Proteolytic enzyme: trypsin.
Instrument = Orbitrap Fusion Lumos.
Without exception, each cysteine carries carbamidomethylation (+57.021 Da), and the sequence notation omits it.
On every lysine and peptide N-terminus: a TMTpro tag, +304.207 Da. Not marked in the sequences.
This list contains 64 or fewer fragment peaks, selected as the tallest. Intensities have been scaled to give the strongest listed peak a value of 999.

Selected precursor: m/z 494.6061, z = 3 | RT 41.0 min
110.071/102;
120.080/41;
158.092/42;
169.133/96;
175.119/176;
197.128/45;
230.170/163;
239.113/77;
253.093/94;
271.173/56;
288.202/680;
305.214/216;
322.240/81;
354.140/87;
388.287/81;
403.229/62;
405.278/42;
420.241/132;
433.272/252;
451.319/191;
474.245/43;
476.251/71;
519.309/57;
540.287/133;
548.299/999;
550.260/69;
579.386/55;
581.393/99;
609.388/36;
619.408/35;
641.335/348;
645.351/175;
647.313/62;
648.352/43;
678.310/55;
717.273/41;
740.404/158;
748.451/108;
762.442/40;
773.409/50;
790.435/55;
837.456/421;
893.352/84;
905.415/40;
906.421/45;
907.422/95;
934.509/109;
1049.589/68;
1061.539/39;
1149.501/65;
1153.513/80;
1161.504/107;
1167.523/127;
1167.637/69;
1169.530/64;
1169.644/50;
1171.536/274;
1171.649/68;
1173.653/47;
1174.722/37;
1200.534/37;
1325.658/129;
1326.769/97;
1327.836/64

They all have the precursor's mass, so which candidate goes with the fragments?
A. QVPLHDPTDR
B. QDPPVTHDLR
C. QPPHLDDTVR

QDPPVTHDLR (B).

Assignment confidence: 0.99
Peak labels:
- y1+, 175.119
- y2+, 288.202
- y3+, 403.229
- y4+, 540.287
- y5+, 641.335
- y6+, 740.404
- y7+, 837.456
- y8+, 934.509
- b1+, 433.272
- b2+, 548.299
- b3+, 645.351
- y1-NH3+, 158.092
- y2-NH3+, 271.173
- a1+, 405.278
- PV-CO internal, 169.133
- PV internal, 197.128
- TH internal, 239.113
- HD internal, 253.093
- THD internal, 354.140
- PVTHD internal, 550.260
- PPVTHD internal, 647.313
- imm. H, 110.071
- whole tag, 305.214